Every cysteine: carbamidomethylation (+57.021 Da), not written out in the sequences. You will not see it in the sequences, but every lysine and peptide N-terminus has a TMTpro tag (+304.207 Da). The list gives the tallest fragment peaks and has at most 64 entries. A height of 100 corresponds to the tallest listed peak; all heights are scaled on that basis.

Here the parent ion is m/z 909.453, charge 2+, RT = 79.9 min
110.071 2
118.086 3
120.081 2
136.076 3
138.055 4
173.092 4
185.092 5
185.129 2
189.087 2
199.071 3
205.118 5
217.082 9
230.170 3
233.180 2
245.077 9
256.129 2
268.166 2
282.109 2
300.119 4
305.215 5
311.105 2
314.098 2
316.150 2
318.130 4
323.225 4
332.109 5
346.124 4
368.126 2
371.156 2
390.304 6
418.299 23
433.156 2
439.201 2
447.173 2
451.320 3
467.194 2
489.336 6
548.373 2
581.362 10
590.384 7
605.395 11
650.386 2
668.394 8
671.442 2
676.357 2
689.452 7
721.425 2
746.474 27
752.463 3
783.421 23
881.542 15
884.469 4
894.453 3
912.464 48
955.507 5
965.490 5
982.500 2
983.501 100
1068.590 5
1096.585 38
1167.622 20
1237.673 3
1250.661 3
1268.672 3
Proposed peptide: IYSDEALATTDESV, probability 99%
Modified residues: only the fixed ones; Theoretical neutral mass: 1816.8903 Da; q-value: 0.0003; Protein's organism: Rattus norvegicus; Precursor neutral mass: 1816.891 Da
Annotated peaks: 118.086 -> y1 | 205.118 -> y2 | 418.299 -> b1 | 581.362 -> b2 | 668.394 -> b3 | 783.421 -> b4 | 912.464 -> b5 | 983.501 -> b6 | 1096.585 -> b7 | 1167.622 -> b8 | 1268.672 -> b9 | 316.150 -> y3-18 | 650.386 -> b3-18 | 894.453 -> b5-18 | 965.490 -> b6-18 | 1250.661 -> b9-18 | 390.304 -> a1 | 884.469 -> a5 | 955.507 -> a6 | 1068.590 -> a7 | 173.092 -> AT internal | 185.129 -> AL internal | 189.087 -> TD-28 internal | 199.071 -> TD-18 internal | 217.082 -> TD internal | 245.077 -> DE internal | 300.119 -> TTD-18 internal | 314.098 -> SDE-18 internal | 318.130 -> TTD internal | 332.109 -> SDE internal | 346.124 -> TDE internal | 433.156 -> TDES internal | 447.173 -> TTDE internal | 136.076 -> Y immonium | 305.215 -> whole tag

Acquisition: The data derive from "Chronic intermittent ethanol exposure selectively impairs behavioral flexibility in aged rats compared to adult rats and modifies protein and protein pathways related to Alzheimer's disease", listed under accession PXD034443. The sample derives from Rattus norvegicus. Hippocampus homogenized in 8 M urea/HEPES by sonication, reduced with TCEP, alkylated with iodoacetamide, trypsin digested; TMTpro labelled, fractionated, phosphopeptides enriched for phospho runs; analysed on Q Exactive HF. The digest was prepared with trypsin. What were the spectra measured on? Q Exactive HF.